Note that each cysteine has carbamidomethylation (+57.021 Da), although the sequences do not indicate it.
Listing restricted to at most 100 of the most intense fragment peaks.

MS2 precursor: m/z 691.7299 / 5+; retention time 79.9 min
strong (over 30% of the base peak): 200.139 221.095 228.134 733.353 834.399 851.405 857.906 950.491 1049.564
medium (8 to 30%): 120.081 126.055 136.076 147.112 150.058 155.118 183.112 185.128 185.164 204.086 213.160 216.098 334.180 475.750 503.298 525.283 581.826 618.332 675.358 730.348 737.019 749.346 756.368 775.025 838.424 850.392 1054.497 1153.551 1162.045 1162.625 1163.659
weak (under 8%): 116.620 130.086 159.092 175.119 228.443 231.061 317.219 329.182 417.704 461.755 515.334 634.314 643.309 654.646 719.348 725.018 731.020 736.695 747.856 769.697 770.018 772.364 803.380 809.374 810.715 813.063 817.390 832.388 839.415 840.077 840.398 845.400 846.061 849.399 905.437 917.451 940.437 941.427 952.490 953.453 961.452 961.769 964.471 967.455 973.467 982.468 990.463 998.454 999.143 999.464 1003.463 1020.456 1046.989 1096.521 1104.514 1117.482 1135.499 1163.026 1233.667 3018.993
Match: NLSQILSDREEIAHHM[Oxidation]QSTLDDATDDWGIK [90%]
Elemental formula: C145H228N42O54S | Precursor error: +0.7 ppm | Intensity explained: 24% | Cleavages seen: 10 of 29 | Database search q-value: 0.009 | Species: Rattus norvegicus | Order not shown by the fragments: N1-L2, S3-L20, G28-I29
What each peak is:
147.112  y1
317.219  y3
503.298  y4
618.332  y5
733.353  y6
834.399  y7
417.704  y7^2+
905.437  y8
1020.456  y9
1135.499  y10
228.134  b2
130.086  y1-NH3
1117.482  y10-H2O
634.314  b11-H2O^2+
200.139  a2
329.182  internal LSQ
159.092  imm(W)

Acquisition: Sample origin: Rattus norvegicus. Experimental condition: material: decellularized polycaprolactone fiber reinforced biotube. The protein sample was treated with trypsin for digestion. Fragment spectra were generated by HCD and measured on Orbitrap Fusion.